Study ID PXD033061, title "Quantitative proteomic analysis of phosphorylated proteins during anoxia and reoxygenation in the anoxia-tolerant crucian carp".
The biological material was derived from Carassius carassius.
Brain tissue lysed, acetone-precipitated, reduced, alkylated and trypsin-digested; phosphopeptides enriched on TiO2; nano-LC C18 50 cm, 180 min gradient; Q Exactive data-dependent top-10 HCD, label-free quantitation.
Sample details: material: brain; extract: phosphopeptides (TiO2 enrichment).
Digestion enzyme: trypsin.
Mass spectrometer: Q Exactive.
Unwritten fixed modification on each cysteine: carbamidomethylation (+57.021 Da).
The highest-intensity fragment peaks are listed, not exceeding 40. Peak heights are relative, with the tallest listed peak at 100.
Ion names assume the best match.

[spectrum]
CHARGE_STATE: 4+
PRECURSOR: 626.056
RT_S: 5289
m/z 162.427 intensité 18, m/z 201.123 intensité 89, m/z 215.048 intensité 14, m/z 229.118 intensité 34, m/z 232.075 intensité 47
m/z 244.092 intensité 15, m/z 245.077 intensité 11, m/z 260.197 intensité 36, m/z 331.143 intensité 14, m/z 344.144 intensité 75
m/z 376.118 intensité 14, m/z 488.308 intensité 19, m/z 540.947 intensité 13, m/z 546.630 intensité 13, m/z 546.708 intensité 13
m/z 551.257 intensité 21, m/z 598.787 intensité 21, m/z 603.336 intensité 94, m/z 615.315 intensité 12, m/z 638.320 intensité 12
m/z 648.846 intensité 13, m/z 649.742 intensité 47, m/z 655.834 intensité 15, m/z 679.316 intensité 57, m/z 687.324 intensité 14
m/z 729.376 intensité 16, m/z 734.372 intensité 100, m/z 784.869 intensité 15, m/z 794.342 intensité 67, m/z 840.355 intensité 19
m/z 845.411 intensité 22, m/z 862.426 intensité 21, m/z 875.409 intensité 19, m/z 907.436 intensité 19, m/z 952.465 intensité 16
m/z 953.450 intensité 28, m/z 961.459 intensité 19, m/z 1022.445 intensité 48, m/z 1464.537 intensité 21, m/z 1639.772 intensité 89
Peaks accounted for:
201.12  internal LS
229.12  internal DL
232.08  b2
244.09  internal QD
245.08  internal DE
260.20  y2
331.14  b3
344.14  internal DEV
376.12  internal MDE
488.31  y4
598.79  b11(2+)
603.34  y5
734.37  y6
840.36  b8
845.41  y7-NH3
862.43  y7
875.41  b16-H2O(2+)
952.47  y17-NH3(2+)
953.45  b9
1639.77  b15
Peptide call: ACVIHGSDLKDLSQDQMDEVLK (confident)
Elemental formula: C104H173N29O38S2 | Share of listed intensity explained: 63% | Backbone bonds with an ion: 10 of 21 | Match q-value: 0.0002 | Neutral mass: 2500.195 Da | Stretches of unproven order: A1-C2, I4-D8, K10-D11, L12-D15, E19-V20, L21-K22